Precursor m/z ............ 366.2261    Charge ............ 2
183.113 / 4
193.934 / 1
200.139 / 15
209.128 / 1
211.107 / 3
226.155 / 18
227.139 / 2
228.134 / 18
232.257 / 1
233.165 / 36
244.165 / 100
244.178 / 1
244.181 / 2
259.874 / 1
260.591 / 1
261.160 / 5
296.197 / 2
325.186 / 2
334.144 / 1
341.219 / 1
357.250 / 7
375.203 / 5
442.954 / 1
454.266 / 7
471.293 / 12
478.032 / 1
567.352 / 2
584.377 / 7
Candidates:
1) GLFGIPK 75%
2) anything else 25%
Observed mass: 730.438 Da
Annotated peaks: y2-H2O (226.155), y2-NH3 (227.139), internal LF-CO (233.165), y2 (244.165), internal LF (261.160), y3 (357.250), b4 (375.203)

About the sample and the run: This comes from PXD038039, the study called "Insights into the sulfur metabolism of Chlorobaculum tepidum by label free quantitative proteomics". Derived from Chlorobaculum tepidum TLS. The sample: material: whole cell lysate; time: 40 hours post incubation. Proteolytic enzyme: trypsin. Which fragmentation method? HCD.